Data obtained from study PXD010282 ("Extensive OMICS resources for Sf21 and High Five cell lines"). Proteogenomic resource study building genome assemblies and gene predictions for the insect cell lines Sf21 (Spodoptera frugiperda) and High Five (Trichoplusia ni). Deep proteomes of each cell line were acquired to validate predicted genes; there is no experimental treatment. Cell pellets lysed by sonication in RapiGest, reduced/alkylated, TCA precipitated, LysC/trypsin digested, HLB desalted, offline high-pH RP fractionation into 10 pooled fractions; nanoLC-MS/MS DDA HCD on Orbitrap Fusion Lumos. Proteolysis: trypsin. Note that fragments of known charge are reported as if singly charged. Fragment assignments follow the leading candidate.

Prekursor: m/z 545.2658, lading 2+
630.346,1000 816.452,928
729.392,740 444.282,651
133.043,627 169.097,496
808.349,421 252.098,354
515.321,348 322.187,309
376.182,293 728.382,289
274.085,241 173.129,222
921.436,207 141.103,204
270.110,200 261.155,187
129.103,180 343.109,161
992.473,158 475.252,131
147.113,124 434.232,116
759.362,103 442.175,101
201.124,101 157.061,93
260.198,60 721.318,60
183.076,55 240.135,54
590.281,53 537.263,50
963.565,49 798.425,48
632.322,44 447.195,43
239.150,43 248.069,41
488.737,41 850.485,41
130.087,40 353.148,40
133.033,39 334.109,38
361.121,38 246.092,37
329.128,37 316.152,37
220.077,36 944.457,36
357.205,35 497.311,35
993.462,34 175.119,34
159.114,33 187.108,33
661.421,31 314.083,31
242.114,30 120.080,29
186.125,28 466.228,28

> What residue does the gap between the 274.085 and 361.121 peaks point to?
The gap is 87.036, which matches serine (S), residue mass 87.032.

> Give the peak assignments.
147.113 y1, 260.198 y2, 444.282 y4, 515.321 y5, 630.346 y6, 816.452 y8, 488.737 y9^2+, 274.085 b2, 361.121 b3, 129.103 y1-H2O, 130.087 y1-NH3, 497.311 y5-H2O, 798.425 y8-H2O, 343.109 b3-H2O, 442.175 b4-H2O, 246.092 a2, 133.043 imm(C(cam))

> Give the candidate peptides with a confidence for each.
1) [Acetyl]-AC[Carbamidomethyl]SVDAPSLK, probability 0.99